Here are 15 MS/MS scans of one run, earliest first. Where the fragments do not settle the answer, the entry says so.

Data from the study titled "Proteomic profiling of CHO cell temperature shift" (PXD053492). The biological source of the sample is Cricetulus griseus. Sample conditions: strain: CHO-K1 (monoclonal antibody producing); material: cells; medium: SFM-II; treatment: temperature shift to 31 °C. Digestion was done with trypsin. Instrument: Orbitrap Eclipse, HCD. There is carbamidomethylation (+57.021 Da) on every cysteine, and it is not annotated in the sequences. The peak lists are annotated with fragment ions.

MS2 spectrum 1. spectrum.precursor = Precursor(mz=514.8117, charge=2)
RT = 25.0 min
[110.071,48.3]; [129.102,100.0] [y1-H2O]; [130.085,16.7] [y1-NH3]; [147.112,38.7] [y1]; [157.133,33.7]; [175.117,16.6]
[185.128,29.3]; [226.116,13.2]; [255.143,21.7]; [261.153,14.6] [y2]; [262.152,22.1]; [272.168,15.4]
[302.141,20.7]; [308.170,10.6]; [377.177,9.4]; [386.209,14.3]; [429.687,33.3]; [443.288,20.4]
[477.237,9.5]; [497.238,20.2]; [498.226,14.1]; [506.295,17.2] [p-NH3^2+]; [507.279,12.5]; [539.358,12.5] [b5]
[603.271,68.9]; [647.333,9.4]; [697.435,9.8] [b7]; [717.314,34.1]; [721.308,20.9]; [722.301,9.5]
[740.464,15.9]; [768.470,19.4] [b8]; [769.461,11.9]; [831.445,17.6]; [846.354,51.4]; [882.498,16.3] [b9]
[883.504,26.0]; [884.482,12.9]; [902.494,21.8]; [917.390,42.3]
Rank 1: RVALVTGANK
Confidence: 90%
Other contenders: none in contention
Cleavages seen: 4 of 9
Order not shown by the fragments: R1-V5, T6-G7
Likely interfering peptide: IAENPEDSR (2+), giving 175.117 is y1, 185.128 is b2, 377.177 is y3, 603.271 is y5, 717.314 is y6, 846.354 is y7, 917.390 is y8

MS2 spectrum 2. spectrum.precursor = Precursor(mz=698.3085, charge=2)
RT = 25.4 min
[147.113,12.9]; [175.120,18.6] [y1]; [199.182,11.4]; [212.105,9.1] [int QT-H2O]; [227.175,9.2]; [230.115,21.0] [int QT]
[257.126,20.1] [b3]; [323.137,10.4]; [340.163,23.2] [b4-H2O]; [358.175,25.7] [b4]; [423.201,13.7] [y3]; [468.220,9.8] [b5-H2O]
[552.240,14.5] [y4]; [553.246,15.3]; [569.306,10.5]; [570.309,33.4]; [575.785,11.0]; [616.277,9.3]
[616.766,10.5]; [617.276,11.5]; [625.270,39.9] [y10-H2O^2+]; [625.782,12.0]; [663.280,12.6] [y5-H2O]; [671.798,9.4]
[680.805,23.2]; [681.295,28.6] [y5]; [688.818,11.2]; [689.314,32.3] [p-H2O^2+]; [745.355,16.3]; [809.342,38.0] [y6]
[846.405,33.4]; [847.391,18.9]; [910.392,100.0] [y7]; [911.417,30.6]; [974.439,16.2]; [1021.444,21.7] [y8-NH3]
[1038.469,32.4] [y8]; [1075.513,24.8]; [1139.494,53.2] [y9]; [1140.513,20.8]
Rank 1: GAQTQTQEEM(+15.99)TR
Confidence: 99%
Other contenders: none in contention
Cleavages seen: 8 of 11
Order not shown by the fragments: G1-Q3, M10-T11

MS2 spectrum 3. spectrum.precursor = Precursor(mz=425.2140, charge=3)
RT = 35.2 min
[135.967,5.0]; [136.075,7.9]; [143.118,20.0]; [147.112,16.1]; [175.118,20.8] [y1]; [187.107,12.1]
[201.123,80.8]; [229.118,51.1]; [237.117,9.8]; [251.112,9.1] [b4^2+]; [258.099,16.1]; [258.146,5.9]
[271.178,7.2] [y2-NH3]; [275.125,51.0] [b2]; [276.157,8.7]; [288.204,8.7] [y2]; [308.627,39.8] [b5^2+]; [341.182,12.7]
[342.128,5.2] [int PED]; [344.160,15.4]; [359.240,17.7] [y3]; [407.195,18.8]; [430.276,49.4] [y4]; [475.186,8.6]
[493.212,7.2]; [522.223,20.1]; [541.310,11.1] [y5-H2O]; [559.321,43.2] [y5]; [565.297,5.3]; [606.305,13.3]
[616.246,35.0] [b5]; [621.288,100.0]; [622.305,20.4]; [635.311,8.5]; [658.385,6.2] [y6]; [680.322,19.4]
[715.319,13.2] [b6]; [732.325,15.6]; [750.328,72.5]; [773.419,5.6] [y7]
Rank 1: HHPEDVEAALR
Confidence: 99%
Other contenders: none in contention
Cleavages seen: 8 of 10
Organism: Cricetulus griseus
Order not shown by the fragments: P3-E4
Likely interfering peptide: VEVDMEK (2+), giving 147.112 is y1, 229.118 is b2, 276.157 is y2, 407.195 is y3, 522.223 is y4, 621.288 is y5, 750.328 is y6

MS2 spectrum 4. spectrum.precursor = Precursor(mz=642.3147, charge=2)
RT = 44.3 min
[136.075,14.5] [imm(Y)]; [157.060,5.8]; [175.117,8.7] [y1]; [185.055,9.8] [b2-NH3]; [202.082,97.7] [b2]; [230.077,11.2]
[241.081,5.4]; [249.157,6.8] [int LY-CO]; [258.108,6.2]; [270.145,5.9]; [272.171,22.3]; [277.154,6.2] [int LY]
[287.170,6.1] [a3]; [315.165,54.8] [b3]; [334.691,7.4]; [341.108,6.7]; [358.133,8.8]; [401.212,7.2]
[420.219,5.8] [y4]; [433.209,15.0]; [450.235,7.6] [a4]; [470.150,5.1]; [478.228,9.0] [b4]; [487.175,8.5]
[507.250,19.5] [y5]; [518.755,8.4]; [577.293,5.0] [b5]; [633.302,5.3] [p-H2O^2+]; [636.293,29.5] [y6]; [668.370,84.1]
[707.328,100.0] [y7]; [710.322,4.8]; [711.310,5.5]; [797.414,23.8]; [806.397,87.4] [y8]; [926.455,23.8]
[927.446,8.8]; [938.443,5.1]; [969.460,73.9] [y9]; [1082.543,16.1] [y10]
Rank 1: SNLYVAESTSGR
Confidence: 99%
Other contenders: none in contention
Cleavages seen: 8 of 11
Order not shown by the fragments: S1-N2, T9-G11
Likely interfering peptide: DNQEEPGLEPR (2+), giving 230.077 is b2, 272.171 is y2, 358.133 is b3, 401.212 is y3, 487.175 is b4, 668.370 is y6, 797.414 is y7, 926.455 is y8

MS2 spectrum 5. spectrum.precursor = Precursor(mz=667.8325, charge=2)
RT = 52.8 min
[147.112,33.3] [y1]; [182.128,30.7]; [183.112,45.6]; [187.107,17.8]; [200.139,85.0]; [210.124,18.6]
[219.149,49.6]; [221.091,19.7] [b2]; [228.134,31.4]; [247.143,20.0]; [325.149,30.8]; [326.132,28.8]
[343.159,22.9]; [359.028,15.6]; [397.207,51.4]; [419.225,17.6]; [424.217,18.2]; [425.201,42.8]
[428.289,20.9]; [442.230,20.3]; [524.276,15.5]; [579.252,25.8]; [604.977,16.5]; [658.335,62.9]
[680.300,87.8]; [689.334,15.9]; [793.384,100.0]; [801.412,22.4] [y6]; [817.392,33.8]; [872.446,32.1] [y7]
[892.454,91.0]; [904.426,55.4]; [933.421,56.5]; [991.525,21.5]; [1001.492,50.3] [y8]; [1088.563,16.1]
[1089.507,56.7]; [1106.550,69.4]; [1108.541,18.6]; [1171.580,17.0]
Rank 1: YGIEAYEAYKK
Confidence: 90%
Other contenders: none in contention
Cleavages seen: 5 of 10
Organism: Cricetulus griseus
Order not shown by the fragments: Y1-G2, Y6-K10
Likely interfering peptide: QVDVVITCTGNK (2+), giving 228.134 is b2, 343.159 is b3, 419.225 is y4, 442.230 is b4, 579.252 is y5, 680.300 is y6, 793.384 is y7, 892.454 is y8, 991.525 is y9, 1106.550 is y10

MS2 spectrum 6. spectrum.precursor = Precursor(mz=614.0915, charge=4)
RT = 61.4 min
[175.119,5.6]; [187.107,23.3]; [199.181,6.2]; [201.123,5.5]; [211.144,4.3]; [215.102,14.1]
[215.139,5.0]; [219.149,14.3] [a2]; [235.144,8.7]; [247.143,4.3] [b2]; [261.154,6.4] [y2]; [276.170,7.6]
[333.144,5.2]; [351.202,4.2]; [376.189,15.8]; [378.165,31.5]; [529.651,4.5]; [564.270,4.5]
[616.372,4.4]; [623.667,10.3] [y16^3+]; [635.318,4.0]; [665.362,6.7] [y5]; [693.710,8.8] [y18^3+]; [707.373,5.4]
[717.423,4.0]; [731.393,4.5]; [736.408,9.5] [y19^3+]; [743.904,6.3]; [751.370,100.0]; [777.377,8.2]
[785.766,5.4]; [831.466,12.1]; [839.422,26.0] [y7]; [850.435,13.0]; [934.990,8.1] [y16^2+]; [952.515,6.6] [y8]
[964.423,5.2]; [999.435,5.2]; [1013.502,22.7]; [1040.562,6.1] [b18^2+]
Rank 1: VFKPLPHENKPLTLSSYQINK
Confidence: 90%
Other contenders: none in contention
Cleavages seen: 8 of 20
Organism: Cricetulus griseus
Order not shown by the fragments: V1-F2, P4-L5, P6-T13, Y17-Q18, N20-K21
Likely interfering peptide: DVYVPNTTYR (2+), giving 175.119 is y1, 215.102 is b2, 378.165 is b3, 751.370 is y6, 850.435 is y7, 1013.502 is y8

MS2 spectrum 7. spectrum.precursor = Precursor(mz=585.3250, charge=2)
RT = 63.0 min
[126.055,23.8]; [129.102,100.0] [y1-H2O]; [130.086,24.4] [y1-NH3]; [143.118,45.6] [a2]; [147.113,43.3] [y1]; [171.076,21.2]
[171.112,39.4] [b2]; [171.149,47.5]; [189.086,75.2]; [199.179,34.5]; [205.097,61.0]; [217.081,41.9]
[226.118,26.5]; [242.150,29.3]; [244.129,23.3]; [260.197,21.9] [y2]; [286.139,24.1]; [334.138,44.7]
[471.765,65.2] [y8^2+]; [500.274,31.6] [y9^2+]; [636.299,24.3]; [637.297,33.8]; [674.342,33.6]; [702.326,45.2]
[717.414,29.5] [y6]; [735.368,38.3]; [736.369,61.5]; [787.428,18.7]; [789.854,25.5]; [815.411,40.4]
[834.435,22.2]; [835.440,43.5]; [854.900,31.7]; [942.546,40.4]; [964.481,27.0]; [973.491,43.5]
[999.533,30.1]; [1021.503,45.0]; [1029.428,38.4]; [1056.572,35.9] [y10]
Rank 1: LGGPQDTLQLK
Confidence: 99%
Other contenders: none in contention
Cleavages seen: 6 of 10
Order not shown by the fragments: P4-Q5, D6-Q9

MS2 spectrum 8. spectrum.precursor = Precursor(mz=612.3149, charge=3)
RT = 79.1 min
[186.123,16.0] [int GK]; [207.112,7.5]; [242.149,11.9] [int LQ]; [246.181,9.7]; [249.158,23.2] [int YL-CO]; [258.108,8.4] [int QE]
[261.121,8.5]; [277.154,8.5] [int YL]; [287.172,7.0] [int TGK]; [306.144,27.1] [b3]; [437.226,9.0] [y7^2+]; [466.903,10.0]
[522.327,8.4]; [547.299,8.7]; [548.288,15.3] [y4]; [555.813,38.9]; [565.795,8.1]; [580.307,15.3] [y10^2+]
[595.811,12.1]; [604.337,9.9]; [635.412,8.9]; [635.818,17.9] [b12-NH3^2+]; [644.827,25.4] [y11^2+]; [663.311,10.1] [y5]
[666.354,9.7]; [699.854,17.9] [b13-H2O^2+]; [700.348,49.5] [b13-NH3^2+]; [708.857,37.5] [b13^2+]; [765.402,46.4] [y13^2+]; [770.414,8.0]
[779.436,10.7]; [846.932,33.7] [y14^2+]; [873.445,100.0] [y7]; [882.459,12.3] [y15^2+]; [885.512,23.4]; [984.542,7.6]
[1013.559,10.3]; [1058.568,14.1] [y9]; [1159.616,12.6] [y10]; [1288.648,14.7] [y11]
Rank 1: AAYLQETGKPLDEMLR
Confidence: 99%
Other contenders: none in contention
Cleavages seen: 10 of 15
Order not shown by the fragments: L4-Q5, G8-K9, P10-L11, M14-R16

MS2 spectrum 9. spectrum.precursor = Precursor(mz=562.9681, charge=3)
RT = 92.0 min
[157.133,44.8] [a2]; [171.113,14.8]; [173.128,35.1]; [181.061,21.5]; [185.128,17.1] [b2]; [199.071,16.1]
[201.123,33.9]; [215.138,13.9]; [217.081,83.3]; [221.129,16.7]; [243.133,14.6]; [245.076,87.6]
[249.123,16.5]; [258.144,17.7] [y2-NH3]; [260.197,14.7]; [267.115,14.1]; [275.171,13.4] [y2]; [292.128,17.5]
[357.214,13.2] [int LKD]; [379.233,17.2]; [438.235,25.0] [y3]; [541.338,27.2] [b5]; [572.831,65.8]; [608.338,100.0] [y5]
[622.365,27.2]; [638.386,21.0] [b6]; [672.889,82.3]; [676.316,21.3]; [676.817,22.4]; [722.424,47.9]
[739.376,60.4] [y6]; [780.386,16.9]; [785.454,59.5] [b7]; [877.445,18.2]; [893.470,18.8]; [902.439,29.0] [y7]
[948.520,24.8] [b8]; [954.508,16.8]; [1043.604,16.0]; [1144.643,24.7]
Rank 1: ALLKDPFYMGLYQK
Confidence: 99%
Other contenders: none in contention
Cleavages seen: 8 of 13
Organism: Cricetulus griseus
Order not shown by the fragments: A1-L2, L3-D5, G10-L11, Q13-K14

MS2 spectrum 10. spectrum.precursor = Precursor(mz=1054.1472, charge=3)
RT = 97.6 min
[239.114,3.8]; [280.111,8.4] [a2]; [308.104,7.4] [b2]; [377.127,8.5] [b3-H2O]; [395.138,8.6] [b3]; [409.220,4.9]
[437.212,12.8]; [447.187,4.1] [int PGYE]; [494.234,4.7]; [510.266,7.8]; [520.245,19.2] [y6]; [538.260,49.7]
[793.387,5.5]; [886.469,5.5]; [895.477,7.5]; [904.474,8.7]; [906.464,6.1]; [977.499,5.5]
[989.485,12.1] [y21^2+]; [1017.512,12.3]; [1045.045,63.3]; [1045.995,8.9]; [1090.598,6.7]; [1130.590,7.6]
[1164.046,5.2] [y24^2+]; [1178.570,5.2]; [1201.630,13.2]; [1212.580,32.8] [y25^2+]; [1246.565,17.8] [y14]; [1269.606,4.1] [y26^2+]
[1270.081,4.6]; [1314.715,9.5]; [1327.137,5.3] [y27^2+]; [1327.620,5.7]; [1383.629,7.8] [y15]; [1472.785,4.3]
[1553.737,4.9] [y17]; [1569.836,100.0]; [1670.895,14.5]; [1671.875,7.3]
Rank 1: CFSIDNPGYEPEVVAVHPGGDMVAVGGSDGK
Confidence: 90%
Other contenders: none in contention
Cleavages seen: 11 of 30
Organism: Cricetulus griseus
Order not shown by the fragments: C1-F2, G8-E10, P11-V14, A15-V16, P18-V25, G26-K31

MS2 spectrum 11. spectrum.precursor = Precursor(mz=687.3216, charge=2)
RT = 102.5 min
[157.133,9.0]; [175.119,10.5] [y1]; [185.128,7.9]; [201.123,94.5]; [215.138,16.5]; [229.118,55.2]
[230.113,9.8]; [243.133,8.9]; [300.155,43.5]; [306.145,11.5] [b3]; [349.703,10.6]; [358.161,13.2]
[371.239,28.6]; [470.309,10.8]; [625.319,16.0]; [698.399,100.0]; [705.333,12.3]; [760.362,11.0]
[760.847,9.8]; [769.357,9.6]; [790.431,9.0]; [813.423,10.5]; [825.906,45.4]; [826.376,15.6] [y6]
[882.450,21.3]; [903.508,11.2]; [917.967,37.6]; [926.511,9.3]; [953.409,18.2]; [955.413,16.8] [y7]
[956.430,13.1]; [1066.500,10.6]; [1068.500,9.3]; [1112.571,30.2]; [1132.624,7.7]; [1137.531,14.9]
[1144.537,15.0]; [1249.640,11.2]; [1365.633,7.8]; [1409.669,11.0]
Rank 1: TGFLEIDEYMR
Confidence: 90%
Other contenders: none in contention
Cleavages seen: 4 of 10
Organism: Cricetulus griseus
Order not shown by the fragments: T1-F3, I6-M10

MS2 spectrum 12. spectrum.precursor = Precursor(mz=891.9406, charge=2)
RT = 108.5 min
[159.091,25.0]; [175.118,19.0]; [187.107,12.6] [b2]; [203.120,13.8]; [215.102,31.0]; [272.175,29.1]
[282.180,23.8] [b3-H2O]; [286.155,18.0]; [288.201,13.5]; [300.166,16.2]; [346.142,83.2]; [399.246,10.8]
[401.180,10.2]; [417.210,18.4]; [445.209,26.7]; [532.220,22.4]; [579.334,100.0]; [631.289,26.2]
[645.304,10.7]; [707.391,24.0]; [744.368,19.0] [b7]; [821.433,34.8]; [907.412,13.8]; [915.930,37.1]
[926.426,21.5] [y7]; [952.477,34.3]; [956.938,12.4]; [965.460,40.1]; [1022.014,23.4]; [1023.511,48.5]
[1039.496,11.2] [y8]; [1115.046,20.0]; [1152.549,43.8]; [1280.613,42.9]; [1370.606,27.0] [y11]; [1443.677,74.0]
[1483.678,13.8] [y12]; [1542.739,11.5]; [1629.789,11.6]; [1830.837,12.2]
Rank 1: VSLLDDTIYECVVEK
Confidence: 90%
Other contenders: none in contention
Cleavages seen: 5 of 14
Order not shown by the fragments: V1-S2, D5-T7, Y9-K15
Likely interfering peptide: VDMVWIVGGSSVYKEAMNQPGHLR (3+), giving 175.118 is y1, 215.102 is b2, 288.201 is y2, 346.142 is b3, 445.209 is b4, 579.334 is y5, 631.289 is b5, 707.391 is y6, 821.433 is y7, 1023.511 is y9, 1152.549 is y10

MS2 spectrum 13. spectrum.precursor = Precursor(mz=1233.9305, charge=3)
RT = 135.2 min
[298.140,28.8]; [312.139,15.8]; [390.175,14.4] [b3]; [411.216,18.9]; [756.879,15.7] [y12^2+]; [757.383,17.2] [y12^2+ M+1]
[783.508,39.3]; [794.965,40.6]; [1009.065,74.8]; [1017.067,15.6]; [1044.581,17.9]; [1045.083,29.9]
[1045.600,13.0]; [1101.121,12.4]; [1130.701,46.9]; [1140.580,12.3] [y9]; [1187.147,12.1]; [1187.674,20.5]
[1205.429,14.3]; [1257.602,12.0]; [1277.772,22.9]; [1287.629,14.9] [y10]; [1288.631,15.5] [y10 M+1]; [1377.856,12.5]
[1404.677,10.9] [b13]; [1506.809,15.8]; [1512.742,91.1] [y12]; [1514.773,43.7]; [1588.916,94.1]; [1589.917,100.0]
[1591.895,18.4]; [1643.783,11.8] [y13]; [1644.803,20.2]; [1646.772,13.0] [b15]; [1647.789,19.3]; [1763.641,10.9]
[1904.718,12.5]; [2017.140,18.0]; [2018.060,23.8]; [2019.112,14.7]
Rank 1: NQFPPAYTGISEVNQPAELMPQFSTIEYMIQR
Confidence: 60%
Other contenders: none in contention

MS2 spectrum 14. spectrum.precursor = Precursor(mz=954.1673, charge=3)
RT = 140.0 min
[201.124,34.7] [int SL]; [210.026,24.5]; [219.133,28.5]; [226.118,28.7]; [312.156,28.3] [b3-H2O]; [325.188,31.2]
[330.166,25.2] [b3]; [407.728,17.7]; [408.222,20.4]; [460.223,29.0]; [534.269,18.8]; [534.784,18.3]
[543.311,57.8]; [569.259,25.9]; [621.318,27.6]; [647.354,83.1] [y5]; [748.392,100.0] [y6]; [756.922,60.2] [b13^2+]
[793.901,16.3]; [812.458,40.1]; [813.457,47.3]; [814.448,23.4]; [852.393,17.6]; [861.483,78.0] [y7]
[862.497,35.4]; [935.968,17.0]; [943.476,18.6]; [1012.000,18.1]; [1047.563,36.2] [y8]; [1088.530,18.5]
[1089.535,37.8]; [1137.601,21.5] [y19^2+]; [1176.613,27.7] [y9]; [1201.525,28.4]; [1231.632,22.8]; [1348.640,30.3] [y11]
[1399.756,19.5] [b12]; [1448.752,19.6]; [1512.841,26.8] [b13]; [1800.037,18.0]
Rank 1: ESLAWLSLIKEELGDEWLTPDLFR
Confidence: 90%
Other contenders: none in contention
Cleavages seen: 9 of 23
Order not shown by the fragments: E1-L3, A4-W5, L6-E12, G14-D15, P20-R24

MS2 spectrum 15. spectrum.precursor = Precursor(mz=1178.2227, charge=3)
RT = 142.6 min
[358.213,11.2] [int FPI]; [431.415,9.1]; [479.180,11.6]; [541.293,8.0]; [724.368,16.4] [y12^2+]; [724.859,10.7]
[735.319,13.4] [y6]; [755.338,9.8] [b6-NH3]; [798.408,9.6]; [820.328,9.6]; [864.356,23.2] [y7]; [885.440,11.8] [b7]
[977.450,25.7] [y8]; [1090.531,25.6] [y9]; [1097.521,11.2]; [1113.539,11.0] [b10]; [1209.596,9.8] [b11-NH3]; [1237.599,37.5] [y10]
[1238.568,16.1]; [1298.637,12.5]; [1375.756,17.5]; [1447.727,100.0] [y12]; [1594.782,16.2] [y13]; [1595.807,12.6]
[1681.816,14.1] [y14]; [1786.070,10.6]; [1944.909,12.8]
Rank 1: QTLWNELGNGLAYEDFSFPIFLLEDENETK
Confidence: 90%
Other contenders: none in contention
Cleavages seen: 10 of 29
Order not shown by the fragments: Q1-L7, G8-G10, L11-F16, P19-I20, D25-K30